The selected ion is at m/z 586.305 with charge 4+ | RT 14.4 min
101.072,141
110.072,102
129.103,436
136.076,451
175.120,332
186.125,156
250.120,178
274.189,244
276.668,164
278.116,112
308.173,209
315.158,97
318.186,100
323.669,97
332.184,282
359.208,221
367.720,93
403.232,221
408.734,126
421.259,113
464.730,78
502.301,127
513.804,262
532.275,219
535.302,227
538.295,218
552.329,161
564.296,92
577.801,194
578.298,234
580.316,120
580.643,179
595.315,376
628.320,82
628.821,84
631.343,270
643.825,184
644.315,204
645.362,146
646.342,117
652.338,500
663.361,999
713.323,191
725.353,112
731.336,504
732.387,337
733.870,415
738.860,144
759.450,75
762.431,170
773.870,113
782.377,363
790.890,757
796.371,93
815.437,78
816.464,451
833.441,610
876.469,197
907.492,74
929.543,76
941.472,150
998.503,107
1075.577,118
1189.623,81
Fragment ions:
  175.12 y1 +R
  274.19 y2 +V
  403.23 y3 +E
  532.28 y4 +E
  645.36 y5 +L
  732.39 y6 +S
  833.44 y7 +T
  1075.58 y10 +GGK
  538.30 y10(2+)
  1189.62 y11 +N
  595.32 y11(2+)
  652.34 y12(2+) +N
  733.87 y13(2+) +Y
  790.89 y14(2+) +N
  308.17 b3 +VAH
  421.26 b4 +I
  535.30 b5 +N
  663.36 b6 +Q
  332.18 b6(2+)
  762.43 b7 +V
  876.47 b8 +N
  815.44 y7-H2O
  643.83 y12-NH3(2+)
  725.35 y13-NH3(2+)
  782.38 y14-NH3(2+)
  323.67 b6-NH3(2+)
  186.13 int(GK)
  250.12 int(NY-CO)
  278.12 int(NY)
  101.07 Imm-Q
  110.07 Imm-H
  136.08 Imm-Y
Match: VAHINQVNYNNGGKTSLEEVR - 0.99
Elemental formula: C99H160N32O34
Theoretical neutral mass: 2341.1775 Da
Cleavages seen: 16 of 20
Source protein: Glycosyl transferase, family 1 (DEACI_0194, A0A8S0W1M8)
Residues: 190-210
Organism: Acididesulfobacillus acetoxydans
Precursor neutral mass: 2341.191 Da
Another precursor seems to contribute: ARESEASPLGKEVLDR [z=3] - y4 502.30, y5 631.34, b7 731.34, y7 816.46, y8 929.54, b9 941.47

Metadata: Derived from Acididesulfobacillus acetoxydans. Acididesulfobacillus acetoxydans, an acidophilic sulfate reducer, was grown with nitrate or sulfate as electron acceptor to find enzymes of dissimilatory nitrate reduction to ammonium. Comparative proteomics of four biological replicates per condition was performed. Proteins were proteolysed with trypsin. Recorded with HCD fragmentation (instrument: Orbitrap Exploris 480).